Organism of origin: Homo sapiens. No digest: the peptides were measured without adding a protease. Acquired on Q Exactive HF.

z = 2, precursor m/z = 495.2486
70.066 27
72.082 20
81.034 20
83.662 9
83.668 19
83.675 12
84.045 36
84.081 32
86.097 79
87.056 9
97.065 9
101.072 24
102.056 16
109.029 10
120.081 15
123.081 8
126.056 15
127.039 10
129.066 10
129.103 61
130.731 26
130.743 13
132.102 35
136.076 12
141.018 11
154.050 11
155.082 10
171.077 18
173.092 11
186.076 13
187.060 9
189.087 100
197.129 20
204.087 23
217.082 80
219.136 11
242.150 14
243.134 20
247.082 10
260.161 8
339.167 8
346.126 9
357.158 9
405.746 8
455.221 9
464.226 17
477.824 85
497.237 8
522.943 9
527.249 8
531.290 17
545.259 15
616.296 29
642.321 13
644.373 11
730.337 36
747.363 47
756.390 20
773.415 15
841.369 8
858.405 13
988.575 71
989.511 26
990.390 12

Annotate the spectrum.
132.102 is y1, 260.161 is y2, 644.373 is y6, 773.415 is y7, 217.082 is b2, 346.126 is b3, 545.259 is b5, 616.296 is b6, 730.337 is b7, 242.150 is y2-H2O, 243.134 is y2-NH3, 756.390 is y7-NH3, 527.249 is b5-H2O, 357.158 is b7-NH3++, 841.369 is b8-NH3, 189.087 is a2, 84.045 is immonium E-H2O, 84.081 is immonium K-NH3, 86.097 is immonium L/I, 87.056 is immonium N, 101.072 is immonium Q, 102.056 is immonium E

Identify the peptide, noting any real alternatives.
SEEKAANQI
P(correct): 0.99
Close rivals: none